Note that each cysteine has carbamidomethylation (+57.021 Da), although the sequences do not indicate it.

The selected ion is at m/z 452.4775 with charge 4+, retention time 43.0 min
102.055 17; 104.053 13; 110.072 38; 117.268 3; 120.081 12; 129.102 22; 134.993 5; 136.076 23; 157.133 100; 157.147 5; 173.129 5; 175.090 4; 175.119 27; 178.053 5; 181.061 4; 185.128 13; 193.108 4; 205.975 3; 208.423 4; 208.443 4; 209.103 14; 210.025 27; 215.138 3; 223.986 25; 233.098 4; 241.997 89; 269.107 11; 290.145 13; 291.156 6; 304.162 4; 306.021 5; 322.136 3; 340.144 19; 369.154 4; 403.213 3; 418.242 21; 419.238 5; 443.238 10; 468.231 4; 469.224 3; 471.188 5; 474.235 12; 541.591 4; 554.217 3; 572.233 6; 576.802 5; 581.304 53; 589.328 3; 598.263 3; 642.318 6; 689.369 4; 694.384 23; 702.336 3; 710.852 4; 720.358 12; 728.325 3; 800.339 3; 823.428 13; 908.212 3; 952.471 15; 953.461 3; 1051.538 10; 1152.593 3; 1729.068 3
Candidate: AIMAHMTVEEIYKDR
Confidence in the match: 0.99
PTMs: none | Molecular formula: C78H127N21O24S2 | Calculated mass: 1805.8804 Da | Mass error: +0.3 ppm | Cleavages seen: 12 of 14 | Species: Homo sapiens | Measured neutral mass: 1805.881 Da | Residues the ladder does not order: A1-I2, M3-A4
Annotated peaks: imm(E) = 102.055 | imm(M) = 104.053 | imm(H) = 110.072 | imm(Y) = 136.076 | a2 = 157.133 | y1 = 175.119 | b2 = 185.128 | internal AH = 209.103 | internal HM = 269.107 | y2 = 290.145 | y4++ = 291.156 | internal MAH = 340.144 | y6-H2O++ = 403.213 | y3 = 418.242 | y7-NH3++ = 468.231 | internal HMTV = 469.224 | y11+++ = 474.235 | y13+++ = 541.591 | y9++ = 576.802 | y4 = 581.304 | y10++ = 642.318 | y5 = 694.384 | y11-NH3++ = 702.336 | y11++ = 710.852 | y6 = 823.428 | y7 = 952.471 | y8 = 1051.538 | y9 = 1152.593

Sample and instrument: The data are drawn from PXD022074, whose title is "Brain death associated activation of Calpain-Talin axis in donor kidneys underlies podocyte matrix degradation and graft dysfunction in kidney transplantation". Derived from Homo sapiens. Sample details: run type: fraction series; material: kidney cortex biopsy, pooled; fraction: gel slice 14. The digestion used trypsin. Run on Q Exactive HF.